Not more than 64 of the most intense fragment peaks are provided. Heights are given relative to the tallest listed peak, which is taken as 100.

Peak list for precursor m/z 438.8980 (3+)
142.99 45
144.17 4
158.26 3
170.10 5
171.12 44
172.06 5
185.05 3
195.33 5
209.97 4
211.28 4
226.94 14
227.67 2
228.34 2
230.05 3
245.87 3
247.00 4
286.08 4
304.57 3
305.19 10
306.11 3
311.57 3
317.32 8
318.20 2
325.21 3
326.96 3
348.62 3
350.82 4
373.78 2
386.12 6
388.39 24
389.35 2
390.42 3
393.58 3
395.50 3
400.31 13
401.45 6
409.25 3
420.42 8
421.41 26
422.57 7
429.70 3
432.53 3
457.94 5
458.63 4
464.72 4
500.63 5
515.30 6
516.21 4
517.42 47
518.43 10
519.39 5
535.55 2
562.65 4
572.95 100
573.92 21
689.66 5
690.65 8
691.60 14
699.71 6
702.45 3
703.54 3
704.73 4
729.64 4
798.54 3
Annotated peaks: 171.12 b2; 317.32 y3; 388.39 y4; 389.35 y4 isotope; 517.42 y5; 518.43 y5 isotope; 572.95 y11(2+); 798.54 b8
Match: AVDDARAVEAAAR (prob. 99%)
Calculated monoisotopic mass: 1313.6688 Da | Precursor error: +2.6 ppm | Matched intensity: 41% | From protein: Secreted protein (SLIV_07145, A0ABM5QX61) | Location: 530-542 | Species: Streptomyces lividans | Measured neutral mass: 1313.672 Da | Order taken from the database: A1-V2, D3-V8, A11-R13

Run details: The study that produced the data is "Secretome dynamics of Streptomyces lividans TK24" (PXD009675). Species sampled: Streptomyces lividans TK24. Experimental condition: strain: TK24; material: culture supernatant (secretome); medium: minimal medium; time: late-log exponential phase; method: in-solution digestion. The sample was digested using trypsin. The method of fragmentation was CID. Fragment tolerance: 0.5 m/z.